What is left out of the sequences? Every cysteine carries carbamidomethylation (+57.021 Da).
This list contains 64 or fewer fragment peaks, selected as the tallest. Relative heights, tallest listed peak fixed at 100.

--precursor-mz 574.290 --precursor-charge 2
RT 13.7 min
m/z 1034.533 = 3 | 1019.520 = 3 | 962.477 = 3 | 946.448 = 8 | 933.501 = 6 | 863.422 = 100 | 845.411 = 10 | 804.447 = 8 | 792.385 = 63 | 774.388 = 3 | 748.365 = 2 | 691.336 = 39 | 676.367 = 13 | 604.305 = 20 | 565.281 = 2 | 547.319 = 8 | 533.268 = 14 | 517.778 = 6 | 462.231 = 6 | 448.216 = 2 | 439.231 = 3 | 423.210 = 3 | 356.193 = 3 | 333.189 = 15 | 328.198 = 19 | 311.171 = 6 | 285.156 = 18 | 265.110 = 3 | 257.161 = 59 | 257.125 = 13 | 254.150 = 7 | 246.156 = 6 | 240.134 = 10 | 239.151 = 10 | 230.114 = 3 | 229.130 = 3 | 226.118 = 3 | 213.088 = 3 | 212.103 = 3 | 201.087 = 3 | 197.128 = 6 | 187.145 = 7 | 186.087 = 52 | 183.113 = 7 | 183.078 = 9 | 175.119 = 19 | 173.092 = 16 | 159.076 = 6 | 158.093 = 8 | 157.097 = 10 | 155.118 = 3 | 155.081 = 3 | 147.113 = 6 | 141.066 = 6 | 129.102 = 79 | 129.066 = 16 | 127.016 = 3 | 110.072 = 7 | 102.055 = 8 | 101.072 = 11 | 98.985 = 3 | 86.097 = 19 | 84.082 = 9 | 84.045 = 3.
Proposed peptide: GAGVATSAAESAR
ID confidence: 99%
Mods: none | Chemical formula: C45H78N16O19 | Theoretical neutral mass: 1146.5629 Da | Matched intensity: 78% | Backbone bonds with an ion: 11 of 12 | Species: Myxococcus xanthus | Measured neutral mass: 1146.565 Da | Stretches of unproven order: G1-A2
Ions assigned:
m/z 1034.533 = 3 "?" | 1019.520 = 3 "y_11" | 962.477 = 3 "?" | 946.448 = 8 "?" | 933.501 = 6 "?" | 863.422 = 100 "y_9" | 845.411 = 10 "y_9-H2O" | 804.447 = 8 "?" | 792.385 = 63 "y_8" | 774.388 = 3 "?" | 748.365 = 2 "?" | 691.336 = 39 "y_7" | 676.367 = 13 "?" | 604.305 = 20 "y_6" | 565.281 = 2 "precursor-H2O++" | 547.319 = 8 "?" | 533.268 = 14 "y_5" | 517.778 = 6 "?" | 462.231 = 6 "y_4" | 448.216 = 2 "?" | 439.231 = 3 "b_6-H2O" | 423.210 = 3 "y_9-H2O++" | 356.193 = 3 "b_5" | 333.189 = 15 "y_3" | 328.198 = 19 "a_5" | 311.171 = 6 "?" | 285.156 = 18 "b_4" | 265.110 = 3 "?" | 257.161 = 59 "a_4" | 257.125 = 13 "?" | 254.150 = 7 "?" | 246.156 = 6 "y_2" | 240.134 = 10 "?" | 239.151 = 10 "?" | 230.114 = 3 "int. SAA" | 229.130 = 3 "y_2-NH3" | 226.118 = 3 "?" | 213.088 = 3 "?" | 212.103 = 3 "int. SAA-H2O" | 201.087 = 3 "int. AE" | 197.128 = 6 "?" | 187.145 = 7 "?" | 186.087 = 52 "b_3" | 183.113 = 7 "?" | 183.078 = 9 "int. AE-H2O" | 175.119 = 19 "y_1" | 173.092 = 16 "int. AT" | 159.076 = 6 "int. SA" | 158.093 = 8 "a_3" | 157.097 = 10 "int. GV" | 155.118 = 3 "?" | 155.081 = 3 "int. AT-H2O" | 147.113 = 6 "?" | 141.066 = 6 "int. SA-H2O" | 129.102 = 79 "int. GV-CO" | 129.066 = 16 "b_2" | 127.016 = 3 "?" | 110.072 = 7 "?" | 102.055 = 8 "imm. E" | 101.072 = 11 "a_2" | 98.985 = 3 "?" | 86.097 = 19 "?" | 84.082 = 9 "?" | 84.045 = 3 "imm. E-H2O".

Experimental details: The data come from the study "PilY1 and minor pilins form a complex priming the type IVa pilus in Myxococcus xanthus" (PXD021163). Derived from Myxococcus xanthus DK 1622. The protease here was trypsin. Acquired on Q Exactive.